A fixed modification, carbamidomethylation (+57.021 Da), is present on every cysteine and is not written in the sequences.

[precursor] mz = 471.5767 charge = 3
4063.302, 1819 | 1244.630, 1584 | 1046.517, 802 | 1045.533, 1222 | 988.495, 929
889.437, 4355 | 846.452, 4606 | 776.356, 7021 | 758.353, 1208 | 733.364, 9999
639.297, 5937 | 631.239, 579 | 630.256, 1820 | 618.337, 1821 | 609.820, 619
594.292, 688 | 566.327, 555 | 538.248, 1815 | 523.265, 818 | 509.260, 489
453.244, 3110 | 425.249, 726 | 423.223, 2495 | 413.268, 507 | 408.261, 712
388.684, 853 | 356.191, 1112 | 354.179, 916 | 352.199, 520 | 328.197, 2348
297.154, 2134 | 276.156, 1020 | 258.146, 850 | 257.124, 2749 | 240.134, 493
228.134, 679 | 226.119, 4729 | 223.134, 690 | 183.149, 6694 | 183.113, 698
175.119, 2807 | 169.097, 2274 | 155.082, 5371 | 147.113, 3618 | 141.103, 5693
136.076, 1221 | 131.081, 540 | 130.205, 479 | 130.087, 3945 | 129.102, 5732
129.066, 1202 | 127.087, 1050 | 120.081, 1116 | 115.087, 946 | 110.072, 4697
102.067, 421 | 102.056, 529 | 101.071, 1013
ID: APGAAGVIHTDFEK (confident, 99%)
PTMs: none | Elemental formula: C63H97N17O20 | Precursor error: -0.9 ppm | Intensity explained: 65% | Backbone bonds with an ion: 12 of 13 | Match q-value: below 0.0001 | Species: Verticillium dahliae
Ion assignments: internal GA-CO 101.071 | imm E 102.056 | imm H 110.072 | imm F 120.081 | internal PG-CO 127.087 | internal GA 129.066 | y1-H2O 129.102 | y1-NH3 130.087 | a2 141.103 | y1 147.113 | internal PG 155.082 | b2 169.097 | b3 226.119 | internal AGV 228.134 | internal GAAG 257.124 | y2-H2O 258.146 | y2 276.156 | b4 297.154 | internal IHT 352.199 | internal PGAAG 354.179 | y6^2 388.684 | y3 423.223 | internal PGAAGV 453.244 | y9^2 523.265 | y4 538.248 | y5 639.297 | y6-H2O 758.353 | y6 776.356 | y7 889.437 | y8 988.495 | y9 1045.533 | y12 1244.630

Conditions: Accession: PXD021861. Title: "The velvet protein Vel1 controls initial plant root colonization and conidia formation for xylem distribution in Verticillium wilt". Taxon: Verticillium dahliae JR2. Sample details: strain: JR2; material: mycelium; medium: potato dextrose medium; time: 72 h growth; extract: GFP-Trap affinity pull-down. Digest: trypsin. The instrument used was Q Exactive HF. These are deconvoluted peaks, so an ion of higher charge, the precursor included, can appear at its 1+ m/z.